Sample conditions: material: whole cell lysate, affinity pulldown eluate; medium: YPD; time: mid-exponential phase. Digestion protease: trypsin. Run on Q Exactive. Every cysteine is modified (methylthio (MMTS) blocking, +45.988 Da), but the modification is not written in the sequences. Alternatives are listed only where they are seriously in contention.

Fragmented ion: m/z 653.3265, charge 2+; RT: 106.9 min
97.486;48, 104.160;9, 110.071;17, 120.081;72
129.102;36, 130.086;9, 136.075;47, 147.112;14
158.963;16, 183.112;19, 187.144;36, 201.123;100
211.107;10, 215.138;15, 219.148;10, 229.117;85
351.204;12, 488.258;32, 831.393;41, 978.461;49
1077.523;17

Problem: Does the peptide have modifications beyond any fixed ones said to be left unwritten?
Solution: No, there is none to report.

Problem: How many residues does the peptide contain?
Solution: Length: 11 residues.

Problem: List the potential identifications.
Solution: EVVFDEVHFGK
Confidence: almost certain

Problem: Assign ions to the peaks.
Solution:
a2+ 201.123
b2+ 229.117
immonium F 120.081
y8+ 978.461
y7+ 831.393
y1-H2O+ 129.102
y4+ 488.258
y9+ 1077.523
immonium H 110.071
y1+ 147.112
y3+ 351.204
b2-H2O+ 211.107
y1-NH3+ 130.086